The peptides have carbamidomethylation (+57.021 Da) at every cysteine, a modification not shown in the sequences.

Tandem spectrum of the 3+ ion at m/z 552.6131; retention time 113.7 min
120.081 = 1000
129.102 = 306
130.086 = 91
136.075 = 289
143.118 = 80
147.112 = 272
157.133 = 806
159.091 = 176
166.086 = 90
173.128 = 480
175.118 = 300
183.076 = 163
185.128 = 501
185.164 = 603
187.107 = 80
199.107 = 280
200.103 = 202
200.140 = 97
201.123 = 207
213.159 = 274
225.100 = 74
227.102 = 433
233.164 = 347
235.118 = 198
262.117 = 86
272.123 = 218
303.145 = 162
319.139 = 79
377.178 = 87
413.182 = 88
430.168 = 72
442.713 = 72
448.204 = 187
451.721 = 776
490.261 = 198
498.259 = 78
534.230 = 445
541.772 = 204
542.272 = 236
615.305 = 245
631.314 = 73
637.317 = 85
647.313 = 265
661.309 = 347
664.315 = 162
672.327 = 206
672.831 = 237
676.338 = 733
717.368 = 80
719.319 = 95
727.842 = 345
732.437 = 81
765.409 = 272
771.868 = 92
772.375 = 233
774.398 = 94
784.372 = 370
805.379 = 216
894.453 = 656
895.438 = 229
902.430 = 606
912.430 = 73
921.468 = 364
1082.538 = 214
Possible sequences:
* IAQNFGLQHLSSGHF [very strong]
Formula: C75H110N22O21
Calculated monoisotopic mass: 1654.8216 Da
Precursor error: -2.5 ppm
Cleavages seen: 12 of 14
Protein match: Adenylate kinase 4, mitochondrial (AK4, P27144)
Residues: 25-39
Organism: Homo sapiens
Measured neutral mass: 1654.817 Da
Annotation: 120.081 is imm(F), 157.133 is a(2), 166.086 is y(1), 185.128 is b(2), 303.145 is y(2), 319.139 is internal NFG, 448.204 is y(8)-NH3(2+), 534.230 is y(5), 541.772 is y(10)(2+), 542.272 is y(10)(2+)+i, 615.305 is y(11)(2+), 631.314 is b(6), 647.313 is y(6), 672.327 is y(12)(2+), 672.831 is y(12)(2+)+i, 727.842 is y(13)-NH3(2+), 771.868 is y(14)(2+), 784.372 is y(7), 912.430 is y(8), 1082.538 is y(10)

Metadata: This one is from Homo sapiens. Recorded for this sample: strain: K562; treatment: none (nuclear proteome); extract: nuclear extract, FASP digest; method: label-free, SAX fractionation; fraction: SAX pH 6. The technique used to fragment the peptides was HCD.